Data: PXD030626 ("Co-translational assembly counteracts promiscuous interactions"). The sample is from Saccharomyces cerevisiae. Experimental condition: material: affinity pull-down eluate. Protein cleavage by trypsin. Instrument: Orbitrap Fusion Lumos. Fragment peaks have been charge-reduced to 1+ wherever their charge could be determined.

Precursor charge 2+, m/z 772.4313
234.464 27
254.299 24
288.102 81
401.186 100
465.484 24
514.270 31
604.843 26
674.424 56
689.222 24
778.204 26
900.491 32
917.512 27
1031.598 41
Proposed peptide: (ac)-MNILLQDPFAVLK 90%
Chemical formula: C72H118N16O19S; Monoisotopic mass: 1542.8480 Da; Share of listed intensity explained: 63%; Bond coverage: 5 of 12; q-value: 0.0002; Protein match: COMPASS component SWD1 (SWD1, P39706); Organism: Saccharomyces cerevisiae; Neutral mass: 1542.848 Da; Order not fixed by the main ion series: M1-N2, Q6-D7, P8-K13
Assignments:
* 288.102 = b_2
* 401.186 = b_3
* 514.270 = b_4
* 674.424 = y_6
* 900.491 = y_8-17
* 917.512 = y_8